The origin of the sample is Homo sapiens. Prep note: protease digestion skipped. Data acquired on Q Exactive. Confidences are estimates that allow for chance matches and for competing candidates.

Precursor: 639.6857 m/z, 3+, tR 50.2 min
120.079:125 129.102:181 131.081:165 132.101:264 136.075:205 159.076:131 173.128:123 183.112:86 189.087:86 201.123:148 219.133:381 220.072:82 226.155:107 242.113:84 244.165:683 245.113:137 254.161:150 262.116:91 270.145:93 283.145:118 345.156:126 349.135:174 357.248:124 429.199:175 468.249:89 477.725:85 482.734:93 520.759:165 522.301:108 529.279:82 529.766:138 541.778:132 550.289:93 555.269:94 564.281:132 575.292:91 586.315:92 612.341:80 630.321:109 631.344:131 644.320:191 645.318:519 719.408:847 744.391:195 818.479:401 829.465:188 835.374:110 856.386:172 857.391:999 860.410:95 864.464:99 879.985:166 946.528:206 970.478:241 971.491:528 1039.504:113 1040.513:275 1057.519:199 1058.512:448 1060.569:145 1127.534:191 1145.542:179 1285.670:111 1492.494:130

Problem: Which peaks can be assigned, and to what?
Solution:
- imm. F, 120.08
- y1-H2O, 129.10
- a2, 131.08
- b2, 159.08
- y2-H2O, 226.16
- b3-H2O, 242.11
- y2, 244.17
- y3, 357.25
- b10-NH3 2+, 541.78
- b10 2+, 550.29
- y6, 719.41
- b7, 744.39
- y7, 818.48
- y14 2+, 829.47
- y15 2+, 879.99
- y8, 946.53
- y9, 1060.57

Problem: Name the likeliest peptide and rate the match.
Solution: {"ASTDLKQLNQVNFTLPK": "almost certain, 99%"}

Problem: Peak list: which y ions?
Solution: y2, y3, y6, y7, y8, y9, y14 and y15.

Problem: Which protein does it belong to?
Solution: Rab11 family-interacting protein 1 (RAB11FIP1, Q6WKZ4), residues 279 to 295.

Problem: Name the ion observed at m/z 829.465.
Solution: The annotation at m/z 829.465 is y14 2+, which stands for the last 14 residues (DLKQLNQVNFTLPK), charge 2+.

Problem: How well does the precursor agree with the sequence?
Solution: Computed m/z 639.6862, giving -0.8 ppm error.